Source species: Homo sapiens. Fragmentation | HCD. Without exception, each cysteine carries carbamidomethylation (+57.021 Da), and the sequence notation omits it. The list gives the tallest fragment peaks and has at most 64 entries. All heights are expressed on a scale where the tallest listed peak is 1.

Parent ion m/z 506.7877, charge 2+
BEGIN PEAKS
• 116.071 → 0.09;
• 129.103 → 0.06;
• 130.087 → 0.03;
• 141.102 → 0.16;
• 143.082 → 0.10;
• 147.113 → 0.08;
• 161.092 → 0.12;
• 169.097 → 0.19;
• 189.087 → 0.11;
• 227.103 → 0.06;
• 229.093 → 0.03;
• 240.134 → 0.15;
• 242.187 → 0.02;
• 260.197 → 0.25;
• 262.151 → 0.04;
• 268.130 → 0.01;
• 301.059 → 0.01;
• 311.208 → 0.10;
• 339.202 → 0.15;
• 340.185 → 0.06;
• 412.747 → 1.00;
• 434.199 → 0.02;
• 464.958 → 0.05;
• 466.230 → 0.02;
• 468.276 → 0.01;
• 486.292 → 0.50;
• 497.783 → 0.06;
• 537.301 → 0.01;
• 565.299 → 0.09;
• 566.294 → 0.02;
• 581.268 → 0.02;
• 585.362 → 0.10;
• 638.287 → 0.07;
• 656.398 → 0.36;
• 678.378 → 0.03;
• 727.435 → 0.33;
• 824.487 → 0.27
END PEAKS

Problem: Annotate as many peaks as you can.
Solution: {"129.103": "y1-H2O", "130.087": "y1-NH3", "141.102": "internal PA-CO", "143.082": "internal AA", "147.113": "y1", "161.092": "a2", "169.097": "internal PA", "189.087": "b2", "227.103": "internal PE", "240.134": "internal PAA", "242.187": "y2-H2O", "260.197": "y2", "268.130": "b3-H2O", "339.202": "internal PAAV", "340.185": "internal PEL", "412.747": "y8++", "486.292": "y4", "497.783": "precursor-H2O++", "565.299": "internal PAAVPE", "585.362": "y5", "656.398": "y6", "727.435": "y7", "824.487": "y8"}

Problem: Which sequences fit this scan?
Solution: STPAAVPELK
Reliability: firm

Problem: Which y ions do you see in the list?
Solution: y1, y2, y4, y5, y6, y7 and y8.

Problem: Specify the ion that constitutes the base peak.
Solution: At m/z 412.747 the ion is y8++, which denotes the last 8 residues (PAAVPELK), charge 2+.

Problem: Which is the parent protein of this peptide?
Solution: Nicotinamide/nicotinic acid mononucleotide adenylyltransferase 3 (NMNAT3, Q96T66), residues 122 to 131.